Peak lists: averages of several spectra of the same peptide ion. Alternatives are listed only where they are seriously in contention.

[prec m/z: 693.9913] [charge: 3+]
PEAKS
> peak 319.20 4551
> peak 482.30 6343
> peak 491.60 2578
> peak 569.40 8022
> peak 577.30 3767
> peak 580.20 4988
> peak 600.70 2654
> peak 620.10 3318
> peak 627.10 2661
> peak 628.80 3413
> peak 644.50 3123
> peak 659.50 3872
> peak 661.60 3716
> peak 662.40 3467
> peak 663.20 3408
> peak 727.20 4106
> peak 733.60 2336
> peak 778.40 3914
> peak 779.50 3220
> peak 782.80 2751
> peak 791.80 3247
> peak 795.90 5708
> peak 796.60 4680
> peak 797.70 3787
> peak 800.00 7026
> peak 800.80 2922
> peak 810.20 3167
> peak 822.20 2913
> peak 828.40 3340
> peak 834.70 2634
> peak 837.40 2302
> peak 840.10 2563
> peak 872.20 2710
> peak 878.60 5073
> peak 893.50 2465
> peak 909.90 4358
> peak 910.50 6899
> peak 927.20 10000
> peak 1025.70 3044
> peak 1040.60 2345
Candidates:
- M(ox)EGFVFTVNGWVQSYGSR - 99%
Matched intensity: 36% | Bonds covered: 9 of 17
Annotated peaks: y3 (319.20); y4 (482.30); y5 (569.40); y10++ (577.30); b5 (580.20); y11++ (627.10); b6 (727.20); y7 (796.60); b14++ (800.00); b7 (828.40); y16-H2O++ (893.50); b16++ (909.90)

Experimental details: Source species: Schizosaccharomyces pombe. Fragmentation technique: CID. Fragment masses are of low resolution, good to about 0.5 m/z.